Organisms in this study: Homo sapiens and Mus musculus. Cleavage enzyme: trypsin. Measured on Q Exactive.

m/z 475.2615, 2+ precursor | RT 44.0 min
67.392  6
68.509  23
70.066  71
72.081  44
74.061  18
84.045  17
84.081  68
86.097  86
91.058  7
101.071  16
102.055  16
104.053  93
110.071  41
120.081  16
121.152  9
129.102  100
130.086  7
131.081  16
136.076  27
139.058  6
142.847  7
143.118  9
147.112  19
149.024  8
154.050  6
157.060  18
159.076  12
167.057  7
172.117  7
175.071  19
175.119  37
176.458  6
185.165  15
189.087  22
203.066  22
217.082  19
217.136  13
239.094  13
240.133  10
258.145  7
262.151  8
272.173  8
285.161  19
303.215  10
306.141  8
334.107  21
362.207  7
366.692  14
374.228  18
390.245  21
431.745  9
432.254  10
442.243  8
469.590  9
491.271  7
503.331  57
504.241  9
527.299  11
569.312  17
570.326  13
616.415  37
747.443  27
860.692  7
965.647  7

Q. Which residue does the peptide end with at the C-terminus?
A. It is lysine (K).

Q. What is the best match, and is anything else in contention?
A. SDMLLSRK, 99%

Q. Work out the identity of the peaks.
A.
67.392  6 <unassigned>
68.509  23 <unassigned>
70.066  71 <unassigned>
72.081  44 <unassigned>
74.061  18 <unassigned>
84.045  17 <unassigned>
84.081  68 <imm. K-NH3>
86.097  86 <imm. L/I>
91.058  7 <unassigned>
101.071  16 <unassigned>
102.055  16 <unassigned>
104.053  93 <imm. M>
110.071  41 <unassigned>
120.081  16 <unassigned>
121.152  9 <unassigned>
129.102  100 <y1-H2O>
130.086  7 <y1-NH3>
131.081  16 <unassigned>
136.076  27 <unassigned>
139.058  6 <unassigned>
142.847  7 <unassigned>
143.118  9 <unassigned>
147.112  19 <y1>
149.024  8 <unassigned>
154.050  6 <unassigned>
157.060  18 <unassigned>
159.076  12 <unassigned>
167.057  7 <unassigned>
172.117  7 <unassigned>
175.071  19 <a2>
175.119  37 <unassigned>
176.458  6 <unassigned>
185.165  15 <unassigned>
189.087  22 <unassigned>
203.066  22 <b2>
217.082  19 <unassigned>
217.136  13 <unassigned>
239.094  13 <unassigned>
240.133  10 <unassigned>
258.145  7 <unassigned>
262.151  8 <unassigned>
272.173  8 <unassigned>
285.161  19 <unassigned>
303.215  10 <y2>
306.141  8 <unassigned>
334.107  21 <b3>
362.207  7 <unassigned>
366.692  14 <unassigned>
374.228  18 <y6++>
390.245  21 <y3>
431.745  9 <y7++>
432.254  10 <unassigned>
442.243  8 <unassigned>
469.590  9 <unassigned>
491.271  7 <unassigned>
503.331  57 <y4>
504.241  9 <unassigned>
527.299  11 <unassigned>
569.312  17 <unassigned>
570.326  13 <unassigned>
616.415  37 <y5>
747.443  27 <y6>
860.692  7 <unassigned>
965.647  7 <unassigned>

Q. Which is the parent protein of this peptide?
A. Protein NipSnap homolog 2 (NIPSNAP2, O75323, Homo sapiens), residues 158 to 165; it is shared, with other genes numbering 1.